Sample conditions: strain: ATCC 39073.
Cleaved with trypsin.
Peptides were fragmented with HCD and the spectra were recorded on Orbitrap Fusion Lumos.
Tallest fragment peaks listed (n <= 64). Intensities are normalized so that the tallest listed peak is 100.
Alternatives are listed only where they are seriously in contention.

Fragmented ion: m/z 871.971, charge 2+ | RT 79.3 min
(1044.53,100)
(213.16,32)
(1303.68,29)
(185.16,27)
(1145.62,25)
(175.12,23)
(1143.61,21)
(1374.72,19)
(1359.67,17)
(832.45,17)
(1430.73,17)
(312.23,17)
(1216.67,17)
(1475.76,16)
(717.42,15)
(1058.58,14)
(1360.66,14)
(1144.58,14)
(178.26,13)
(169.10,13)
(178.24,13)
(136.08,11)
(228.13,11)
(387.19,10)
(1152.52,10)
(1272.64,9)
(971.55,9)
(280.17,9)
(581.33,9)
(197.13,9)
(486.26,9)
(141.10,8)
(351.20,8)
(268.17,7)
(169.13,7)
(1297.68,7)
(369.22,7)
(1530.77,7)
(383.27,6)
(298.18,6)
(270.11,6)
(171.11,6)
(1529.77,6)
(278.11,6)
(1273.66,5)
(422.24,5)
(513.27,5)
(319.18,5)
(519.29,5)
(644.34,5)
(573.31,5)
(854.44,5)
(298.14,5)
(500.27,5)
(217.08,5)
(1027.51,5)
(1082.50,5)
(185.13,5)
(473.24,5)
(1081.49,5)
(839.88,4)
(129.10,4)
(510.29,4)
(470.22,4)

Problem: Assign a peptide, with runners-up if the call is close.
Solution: {"APVTASASSTPSVIIGER": 0.99}

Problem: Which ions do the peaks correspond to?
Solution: 1303.68 y13; 1145.62 y11; 175.12 y1; 1374.72 y14; 1475.76 y15; 1058.58 y10; 169.10 b2; 971.55 y9; 280.17 int. PVT-H2O; 141.10 a2; 351.20 b4-H2O; 268.17 b3; 369.22 b4; 298.18 int. PVT; 422.24 b5-H2O; 573.31 y11^2
Another precursor seems to contribute: VIVASEVPDDVVSLGSR, charge 2, m/z 871.47; its peaks: 213.16 b2; 312.23 b3; 319.18 y3; 383.27 b4; 519.29 y5; 717.42 y7; 832.45 y8; 1044.53 y10; 1143.61 y11; 1272.64 y12; 1359.67 y13; 1529.77 y15